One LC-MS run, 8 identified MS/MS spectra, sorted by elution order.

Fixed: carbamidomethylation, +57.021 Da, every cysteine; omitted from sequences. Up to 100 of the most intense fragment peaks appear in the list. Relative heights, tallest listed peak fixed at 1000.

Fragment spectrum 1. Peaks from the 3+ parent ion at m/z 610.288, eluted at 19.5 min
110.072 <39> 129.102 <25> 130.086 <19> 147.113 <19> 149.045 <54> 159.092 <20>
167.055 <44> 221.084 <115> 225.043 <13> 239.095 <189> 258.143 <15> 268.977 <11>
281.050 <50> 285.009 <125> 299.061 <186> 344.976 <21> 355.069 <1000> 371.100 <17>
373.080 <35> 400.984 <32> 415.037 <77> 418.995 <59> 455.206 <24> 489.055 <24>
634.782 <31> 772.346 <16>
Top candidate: RK(+100.02)EEEHMIDWVEK - 90%
Elemental formula: C79H121N21O27S
Precursor neutral mass: 1827.842 Da
Annotation: 110.072 is imm H, 129.102 is y1-H2O, 130.086 is y1-NH3, 147.113 is y1, 159.092 is imm W, 258.143 is y2-H2O, 455.206 is b6^2+, 634.782 is b9^2+, 772.346 is b5

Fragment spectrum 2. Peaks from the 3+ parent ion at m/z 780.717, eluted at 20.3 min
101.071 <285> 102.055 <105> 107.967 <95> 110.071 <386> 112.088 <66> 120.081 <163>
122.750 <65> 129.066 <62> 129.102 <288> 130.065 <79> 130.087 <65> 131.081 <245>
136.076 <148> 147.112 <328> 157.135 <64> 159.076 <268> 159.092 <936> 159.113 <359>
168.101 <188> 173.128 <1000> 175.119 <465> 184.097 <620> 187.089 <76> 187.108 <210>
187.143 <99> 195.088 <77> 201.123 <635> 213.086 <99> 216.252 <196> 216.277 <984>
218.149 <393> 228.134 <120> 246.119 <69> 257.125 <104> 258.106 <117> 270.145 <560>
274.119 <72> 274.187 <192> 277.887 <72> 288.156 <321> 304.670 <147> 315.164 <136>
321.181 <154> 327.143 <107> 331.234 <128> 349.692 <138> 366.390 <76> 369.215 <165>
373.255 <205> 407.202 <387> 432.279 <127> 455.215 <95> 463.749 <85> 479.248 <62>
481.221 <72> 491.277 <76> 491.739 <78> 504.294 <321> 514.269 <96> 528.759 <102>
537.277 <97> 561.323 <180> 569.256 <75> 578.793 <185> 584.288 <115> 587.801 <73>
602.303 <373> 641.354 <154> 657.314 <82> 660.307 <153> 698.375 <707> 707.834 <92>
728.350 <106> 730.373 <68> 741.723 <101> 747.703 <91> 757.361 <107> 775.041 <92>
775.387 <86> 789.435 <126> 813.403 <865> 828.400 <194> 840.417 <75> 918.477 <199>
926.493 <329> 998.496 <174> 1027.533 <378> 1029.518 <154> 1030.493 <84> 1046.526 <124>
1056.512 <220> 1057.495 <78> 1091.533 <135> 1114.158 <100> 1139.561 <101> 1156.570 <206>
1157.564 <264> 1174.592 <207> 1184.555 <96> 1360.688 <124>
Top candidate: ASWTRPEK(+100.02)QETLDGHMVVR - 99%
Elemental formula: C100H158N30O33S
Precursor neutral mass: 2339.129 Da
Annotation: 101.071 is imm Q, 102.055 is imm E, 110.071 is imm H, 112.088 is imm R-NH3, 131.081 is a2, 159.076 is b2, 159.092 is imm W, 175.119 is y1, 195.088 is internal-GH, 258.106 is internal-QE, 274.119 is internal-SW, 274.187 is y2, 321.181 is y5^2+, 327.143 is b3-H2O, 349.692 is y6^2+, 373.255 is y3, 407.202 is y7^2+, 455.215 is internal-PEK(+100.02), 463.749 is y8^2+, 504.294 is y4, 514.269 is y9^2+, 528.759 is b8^2+, 578.793 is y10^2+, 584.288 is b5-H2O, 602.303 is b5, 641.354 is y5, 657.314 is b10^2+, 698.375 is y6, 707.834 is b11^2+, 775.041 is precursor-NH3^3+, 813.403 is y7, 828.400 is b7, 926.493 is y8, 998.496 is y16^2+, 1027.533 is y9, 1056.512 is b8, 1091.533 is y17^2+, 1139.561 is y10-NH3, 1156.570 is y10, 1157.564 is y10 13C, 1184.555 is b9

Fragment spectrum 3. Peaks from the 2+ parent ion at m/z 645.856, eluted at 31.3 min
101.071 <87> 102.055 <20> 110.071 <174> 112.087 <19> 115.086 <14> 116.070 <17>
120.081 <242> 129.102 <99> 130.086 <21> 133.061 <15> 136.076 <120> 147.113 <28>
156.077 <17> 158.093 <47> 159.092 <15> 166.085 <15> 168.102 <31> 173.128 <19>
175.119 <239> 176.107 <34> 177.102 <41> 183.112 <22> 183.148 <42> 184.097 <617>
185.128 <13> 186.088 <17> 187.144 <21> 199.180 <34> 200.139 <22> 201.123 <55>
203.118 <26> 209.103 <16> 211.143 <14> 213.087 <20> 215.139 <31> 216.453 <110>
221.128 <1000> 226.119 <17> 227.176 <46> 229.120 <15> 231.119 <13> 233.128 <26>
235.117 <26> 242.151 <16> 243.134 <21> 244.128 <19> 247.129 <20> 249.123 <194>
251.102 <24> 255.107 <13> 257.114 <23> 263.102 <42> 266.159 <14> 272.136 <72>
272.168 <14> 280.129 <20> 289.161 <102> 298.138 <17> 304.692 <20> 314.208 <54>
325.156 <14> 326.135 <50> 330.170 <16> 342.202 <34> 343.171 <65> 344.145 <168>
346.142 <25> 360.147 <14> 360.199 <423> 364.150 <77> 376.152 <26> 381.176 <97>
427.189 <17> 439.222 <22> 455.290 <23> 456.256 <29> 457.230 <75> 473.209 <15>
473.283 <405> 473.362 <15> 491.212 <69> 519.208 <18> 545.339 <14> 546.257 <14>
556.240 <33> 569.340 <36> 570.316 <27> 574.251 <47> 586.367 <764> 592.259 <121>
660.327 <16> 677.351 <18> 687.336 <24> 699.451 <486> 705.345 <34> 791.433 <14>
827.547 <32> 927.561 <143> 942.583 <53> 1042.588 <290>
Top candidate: TFDK(+100.02)ILIANR - 99%
Elemental formula: C58H95N15O18
Precursor neutral mass: 1289.697 Da
Annotation: 112.087 is imm R-NH3, 120.081 is imm F, 158.093 is y1-NH3, 175.119 is y1, 185.128 is internal-IA, 186.088 is internal-AN, 199.180 is internal-IL-CO, 221.128 is a2, 227.176 is internal-IL, 249.123 is b2, 263.102 is internal-FD, 272.136 is y2-NH3, 289.161 is y2, 314.208 is internal-K(+100.02)I-CO, 342.202 is internal-K(+100.02)I, 343.171 is y3-NH3, 344.145 is internal-DK(+100.02), 346.142 is b3-H2O, 360.199 is y3, 364.150 is b3, 455.290 is internal-K(+100.02)IL, 456.256 is y4-NH3, 457.230 is internal-DK(+100.02)I, 473.283 is y4, 491.212 is internal-FDK(+100.02), 569.340 is y5-NH3, 570.316 is internal-DK(+100.02)IL, 574.251 is b4-H2O, 586.367 is y5, 592.259 is b4, 677.351 is a5, 687.336 is b5-H2O, 699.451 is y6, 705.345 is b5, 927.561 is y7, 1042.588 is y8

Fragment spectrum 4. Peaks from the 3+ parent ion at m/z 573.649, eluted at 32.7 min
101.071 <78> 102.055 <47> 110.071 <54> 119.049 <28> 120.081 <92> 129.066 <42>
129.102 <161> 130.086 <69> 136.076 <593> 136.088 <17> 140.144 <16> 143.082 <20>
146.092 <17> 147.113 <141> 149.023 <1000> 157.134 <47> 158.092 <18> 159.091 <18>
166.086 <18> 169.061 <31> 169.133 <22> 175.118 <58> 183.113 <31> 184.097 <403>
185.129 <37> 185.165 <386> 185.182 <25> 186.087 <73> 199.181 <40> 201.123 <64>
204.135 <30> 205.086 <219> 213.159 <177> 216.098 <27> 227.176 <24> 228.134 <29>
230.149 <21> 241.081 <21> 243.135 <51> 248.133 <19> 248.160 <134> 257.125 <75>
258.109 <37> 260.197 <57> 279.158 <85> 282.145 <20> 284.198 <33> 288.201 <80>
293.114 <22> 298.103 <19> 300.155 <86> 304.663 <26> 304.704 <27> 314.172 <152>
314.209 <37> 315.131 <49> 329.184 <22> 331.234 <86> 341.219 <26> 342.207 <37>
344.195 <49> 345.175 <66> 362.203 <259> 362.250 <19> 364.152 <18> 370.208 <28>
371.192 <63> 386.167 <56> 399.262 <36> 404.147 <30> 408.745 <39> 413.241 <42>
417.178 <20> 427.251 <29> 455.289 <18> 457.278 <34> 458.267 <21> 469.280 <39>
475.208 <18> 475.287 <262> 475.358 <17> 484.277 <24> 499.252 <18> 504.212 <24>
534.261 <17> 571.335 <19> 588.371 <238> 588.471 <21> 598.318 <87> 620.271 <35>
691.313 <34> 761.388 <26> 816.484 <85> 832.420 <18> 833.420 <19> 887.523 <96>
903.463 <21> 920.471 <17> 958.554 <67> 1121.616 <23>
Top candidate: VLAGQEYAAK(+100.02)IINTK - 99%
Elemental formula: C77H127N19O25
Precursor neutral mass: 1717.925 Da
Annotation: 101.071 is imm Q, 102.055 is imm E, 129.066 is internal-AG, 129.102 is y1-H2O, 130.086 is y1-NH3, 136.076 is imm Y, 143.082 is internal-AA, 147.113 is y1, 157.134 is internal-LA-CO, 158.092 is internal-GQ-CO, 185.129 is internal-LA, 185.165 is a2, 186.087 is internal-GQ, 199.181 is internal-II-CO, 213.159 is b2, 216.098 is internal-NT, 227.176 is internal-II, 228.134 is internal-IN, 230.149 is y2-H2O, 248.160 is y2, 257.125 is internal-AGQ, 258.109 is internal-QE, 284.198 is b3, 293.114 is internal-EY, 300.155 is internal-AK(+100.02), 315.131 is internal-GQE, 329.184 is internal-INT, 341.219 is b4, 344.195 is y3-H2O, 345.175 is y3-NH3, 362.203 is y3, 364.152 is internal-EYA, 370.208 is internal-LAGQ, 371.192 is internal-AAK(+100.02), 386.167 is internal-AGQE, 408.745 is y6^2+, 413.241 is internal-AK(+100.02)I, 455.289 is internal-K(+100.02)II, 457.278 is y4-H2O, 458.267 is y4-NH3, 469.280 is b5, 475.287 is y4, 484.277 is internal-AAK(+100.02)I, 571.335 is y5-NH3, 588.371 is y5, 598.318 is b6, 761.388 is b7, 816.484 is y6, 832.420 is b8, 887.523 is y7, 903.463 is b9, 958.554 is y8, 1121.616 is y9

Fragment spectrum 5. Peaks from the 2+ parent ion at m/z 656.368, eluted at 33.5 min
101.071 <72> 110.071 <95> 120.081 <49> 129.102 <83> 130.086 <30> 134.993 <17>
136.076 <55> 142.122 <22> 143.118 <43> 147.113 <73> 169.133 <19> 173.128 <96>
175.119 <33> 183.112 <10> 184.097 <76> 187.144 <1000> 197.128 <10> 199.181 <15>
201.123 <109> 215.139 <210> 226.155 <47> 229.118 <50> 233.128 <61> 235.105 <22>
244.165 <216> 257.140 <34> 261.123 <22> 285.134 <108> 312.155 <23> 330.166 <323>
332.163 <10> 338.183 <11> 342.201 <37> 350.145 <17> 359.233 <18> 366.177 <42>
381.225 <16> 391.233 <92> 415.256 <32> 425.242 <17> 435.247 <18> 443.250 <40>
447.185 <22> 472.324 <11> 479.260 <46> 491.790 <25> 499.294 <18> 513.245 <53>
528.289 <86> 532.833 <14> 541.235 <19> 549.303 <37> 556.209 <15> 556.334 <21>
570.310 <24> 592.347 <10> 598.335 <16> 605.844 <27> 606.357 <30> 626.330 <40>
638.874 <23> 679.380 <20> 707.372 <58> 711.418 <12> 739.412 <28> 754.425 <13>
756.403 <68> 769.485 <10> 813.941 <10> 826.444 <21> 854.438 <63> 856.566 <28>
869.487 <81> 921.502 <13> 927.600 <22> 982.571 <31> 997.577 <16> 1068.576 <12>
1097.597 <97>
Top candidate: TLDILK(+100.02)HFPK - 99%
Elemental formula: C62H98N14O17
Precursor neutral mass: 1310.721 Da
Annotation: 110.071 is imm H, 120.081 is imm F, 129.102 is y1-H2O, 130.086 is y1-NH3, 147.113 is y1, 187.144 is a2, 197.128 is b2-H2O, 201.123 is internal-LD-CO, 215.139 is b2, 226.155 is y2-H2O, 229.118 is internal-LD, 244.165 is y2, 257.140 is internal-HF-CO, 285.134 is internal-HF, 312.155 is b3-H2O, 330.166 is b3, 338.183 is internal-K(+100.02)H-CO, 342.201 is internal-LK(+100.02), 366.177 is internal-K(+100.02)H, 391.233 is y3, 415.256 is a4, 425.242 is b4-H2O, 435.247 is y6^2+, 443.250 is b4, 479.260 is internal-LK(+100.02)H, 491.790 is y7^2+, 513.245 is internal-K(+100.02)HF, 528.289 is y4, 549.303 is y8^2+, 556.334 is b5, 570.310 is internal-DILK(+100.02), 592.347 is internal-ILK(+100.02)H, 605.844 is y9^2+, 626.330 is internal-LK(+100.02)HF, 756.403 is y5, 869.487 is y6, 921.502 is b7, 982.571 is y7, 1068.576 is b8, 1097.597 is y8

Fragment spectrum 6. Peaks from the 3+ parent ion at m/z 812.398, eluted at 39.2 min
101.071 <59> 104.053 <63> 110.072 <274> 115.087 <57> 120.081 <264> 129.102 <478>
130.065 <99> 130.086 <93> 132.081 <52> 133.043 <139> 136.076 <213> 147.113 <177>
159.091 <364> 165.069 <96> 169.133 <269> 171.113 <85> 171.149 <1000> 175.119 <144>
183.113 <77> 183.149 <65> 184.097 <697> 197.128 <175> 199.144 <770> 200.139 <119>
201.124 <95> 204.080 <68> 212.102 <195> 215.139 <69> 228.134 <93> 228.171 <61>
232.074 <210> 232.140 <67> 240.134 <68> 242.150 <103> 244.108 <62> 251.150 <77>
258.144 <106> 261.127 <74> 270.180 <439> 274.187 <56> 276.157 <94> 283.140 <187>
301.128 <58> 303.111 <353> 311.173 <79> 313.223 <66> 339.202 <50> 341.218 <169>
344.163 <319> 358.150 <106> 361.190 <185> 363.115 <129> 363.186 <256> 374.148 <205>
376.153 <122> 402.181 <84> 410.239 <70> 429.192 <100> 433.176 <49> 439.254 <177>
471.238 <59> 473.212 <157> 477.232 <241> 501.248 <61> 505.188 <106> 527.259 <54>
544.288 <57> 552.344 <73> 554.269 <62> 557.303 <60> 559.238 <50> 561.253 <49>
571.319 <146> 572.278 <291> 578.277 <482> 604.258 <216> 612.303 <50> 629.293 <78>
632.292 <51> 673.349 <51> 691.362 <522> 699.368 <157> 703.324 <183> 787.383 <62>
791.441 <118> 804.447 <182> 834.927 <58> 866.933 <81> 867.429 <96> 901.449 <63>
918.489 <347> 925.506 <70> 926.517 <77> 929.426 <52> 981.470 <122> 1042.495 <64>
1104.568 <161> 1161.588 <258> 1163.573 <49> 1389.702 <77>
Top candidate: VVAACAMPVM(+15.99)K(+100.02)GWNILTNSEK - 99%
Elemental formula: C105H171N27O33S3
Precursor neutral mass: 2434.172 Da
Annotation: 104.053 is imm M, 129.102 is y1-H2O, 130.086 is y1-NH3, 133.043 is imm C(cam), 147.113 is y1, 159.091 is imm W, 169.133 is internal-PV-CO, 171.113 is internal-VA, 171.149 is a2, 197.128 is internal-PV, 199.144 is b2, 200.139 is internal-NI-CO, 204.080 is internal-AC-CO, 215.139 is internal-LT, 228.134 is internal-NI, 232.074 is internal-AC, 242.150 is internal-VAA, 244.108 is internal-GW, 258.144 is y2-H2O, 270.180 is b3, 276.157 is y2, 301.128 is internal-WN, 303.111 is internal-AAC, 313.223 is a4, 341.218 is b4, 344.163 is internal-PVM(+15.99), 358.150 is internal-GWN, 363.115 is internal-CAM, 363.186 is y3, 374.148 is internal-AACA, 376.153 is internal-M(+15.99)K(+100.02), 402.181 is internal-VAAC, 433.176 is internal-M(+15.99)K(+100.02)G, 471.238 is internal-GWNI, 477.232 is y4, 501.248 is b5, 561.253 is y5-NH3, 572.278 is internal-PVM(+15.99)K(+100.02), 578.277 is y5, 629.293 is b11-NH3^2+, 673.349 is y6-H2O, 691.362 is y6, 703.324 is b7, 804.447 is y7, 834.927 is y14-CH4SO^2+, 866.933 is y14^2+, 867.429 is y14^2+ 13C, 918.489 is y8, 1104.568 is y9, 1161.588 is y10, 1389.702 is y11

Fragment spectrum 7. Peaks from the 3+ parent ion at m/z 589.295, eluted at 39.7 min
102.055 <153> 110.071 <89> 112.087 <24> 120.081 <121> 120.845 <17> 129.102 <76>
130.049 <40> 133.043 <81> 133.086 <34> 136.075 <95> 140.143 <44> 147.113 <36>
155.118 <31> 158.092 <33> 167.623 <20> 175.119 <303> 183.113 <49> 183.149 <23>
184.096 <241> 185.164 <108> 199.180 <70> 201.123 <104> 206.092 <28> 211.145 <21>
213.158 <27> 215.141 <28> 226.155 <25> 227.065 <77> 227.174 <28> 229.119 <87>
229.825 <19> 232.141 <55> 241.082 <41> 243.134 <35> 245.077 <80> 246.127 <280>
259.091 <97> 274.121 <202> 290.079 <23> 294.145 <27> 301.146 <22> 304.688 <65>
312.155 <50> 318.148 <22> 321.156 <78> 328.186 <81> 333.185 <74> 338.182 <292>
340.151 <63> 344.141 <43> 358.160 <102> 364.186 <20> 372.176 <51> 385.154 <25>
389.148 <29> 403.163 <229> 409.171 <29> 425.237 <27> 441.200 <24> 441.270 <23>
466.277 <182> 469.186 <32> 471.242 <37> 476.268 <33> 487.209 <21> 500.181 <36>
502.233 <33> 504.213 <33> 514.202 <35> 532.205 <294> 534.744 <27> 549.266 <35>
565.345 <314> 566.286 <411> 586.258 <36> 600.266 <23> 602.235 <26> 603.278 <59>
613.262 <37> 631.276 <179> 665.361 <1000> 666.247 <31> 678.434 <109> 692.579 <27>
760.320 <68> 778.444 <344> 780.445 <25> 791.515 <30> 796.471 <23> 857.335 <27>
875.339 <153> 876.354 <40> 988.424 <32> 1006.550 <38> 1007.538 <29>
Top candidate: CLEEVEDLIVK(+100.02)YR - 99%
Elemental formula: C77H124N18O27S
Precursor neutral mass: 1764.863 Da
Annotation: 102.055 is imm E, 112.087 is imm R-NH3, 133.043 is a1, 136.075 is imm Y, 158.092 is y1-NH3, 175.119 is y1, 185.164 is internal-IV-CO, 199.180 is internal-LI-CO, 201.123 is internal-EV-CO, 213.158 is internal-IV, 215.141 is internal-LE-CO, 227.065 is internal-ED-H2O, 227.174 is internal-LI, 229.119 is internal-EV, 241.082 is internal-EE-H2O, 243.134 is internal-LE, 245.077 is internal-ED, 246.127 is a2, 259.091 is internal-EE, 274.121 is b2, 321.156 is y2-NH3, 328.186 is internal-VK(+100.02), 333.185 is y4^2+, 338.182 is y2, 340.151 is internal-EEV-H2O, 344.141 is internal-VED, 358.160 is internal-EEV, 372.176 is internal-LEE, 385.154 is b3-H2O, 403.163 is b3, 441.270 is internal-IVK(+100.02), 471.242 is internal-LEEV, 504.213 is a4, 514.202 is b4-H2O, 532.205 is b4, 549.266 is y3-NH3, 566.286 is y3, 603.278 is a5, 613.262 is b5-H2O, 631.276 is b5, 665.361 is y4, 760.320 is b6, 778.444 is y5, 857.335 is b7-H2O, 875.339 is b7, 988.424 is b8, 1006.550 is y7

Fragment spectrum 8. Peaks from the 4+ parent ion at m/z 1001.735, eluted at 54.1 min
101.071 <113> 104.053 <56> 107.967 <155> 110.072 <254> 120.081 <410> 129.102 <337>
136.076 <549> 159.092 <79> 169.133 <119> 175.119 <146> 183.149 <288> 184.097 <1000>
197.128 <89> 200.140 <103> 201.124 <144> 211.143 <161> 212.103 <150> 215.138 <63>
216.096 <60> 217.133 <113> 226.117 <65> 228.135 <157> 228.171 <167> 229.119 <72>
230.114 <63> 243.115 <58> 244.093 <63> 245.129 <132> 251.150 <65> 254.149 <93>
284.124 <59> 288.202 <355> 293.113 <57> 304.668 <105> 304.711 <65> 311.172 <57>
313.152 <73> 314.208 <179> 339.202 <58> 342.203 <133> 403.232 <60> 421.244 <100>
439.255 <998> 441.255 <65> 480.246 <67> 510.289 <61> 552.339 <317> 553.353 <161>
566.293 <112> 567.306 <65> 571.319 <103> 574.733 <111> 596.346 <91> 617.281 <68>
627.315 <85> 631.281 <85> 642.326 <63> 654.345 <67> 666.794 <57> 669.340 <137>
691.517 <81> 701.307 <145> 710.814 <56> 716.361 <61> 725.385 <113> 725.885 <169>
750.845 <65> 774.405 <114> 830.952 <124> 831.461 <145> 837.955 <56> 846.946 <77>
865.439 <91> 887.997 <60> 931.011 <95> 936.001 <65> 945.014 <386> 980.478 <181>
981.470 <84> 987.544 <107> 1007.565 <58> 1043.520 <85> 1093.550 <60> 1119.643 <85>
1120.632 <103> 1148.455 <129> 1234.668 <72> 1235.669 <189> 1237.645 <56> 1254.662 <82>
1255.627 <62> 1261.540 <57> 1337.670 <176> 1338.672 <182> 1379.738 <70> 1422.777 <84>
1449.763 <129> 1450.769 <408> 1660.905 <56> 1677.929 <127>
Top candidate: VENHYDFQDIASVVALTQTYATAEPFIDAK(+100.02)YDIR - 90%
Elemental formula: C181H267N43O60
Precursor neutral mass: 4002.911 Da
Annotation: 101.071 is imm Q, 110.072 is imm H, 120.081 is imm F, 136.076 is imm Y, 175.119 is y1, 201.124 is a2, 229.119 is b2, 288.202 is y2, 403.232 is y3, 566.293 is y4, 574.733 is b9^2+, 631.281 is b10^2+, 666.794 is b11^2+, 669.340 is y10^2+, 701.307 is b12-H2O^2+, 750.845 is b13-H2O^2+, 865.439 is y6, 1093.550 is y8, 1148.455 is b9, 1261.540 is b10, 1337.670 is y10, 1338.672 is y10 13C

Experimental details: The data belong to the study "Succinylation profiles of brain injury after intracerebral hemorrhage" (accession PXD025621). The biological material was derived from Mus musculus. The study asks how lysine succinylation of brain proteins changes after intracerebral hemorrhage in mice. Hemorrhage was induced by collagenase injection into the left striatum, with saline-injected sham controls. Brain tissue was taken 3 days later for label-free quantitative succinylproteomics, with three biological replicates per group. Sample conditions: strain: C57BL/6; material: brain tissue; treatment: sham (saline injection); time: 3 days after surgery; extract: succinyllysine-enriched peptides. The protease used was trypsin. For these measurements the instrument was Q Exactive HF and fragmentation was done by HCD.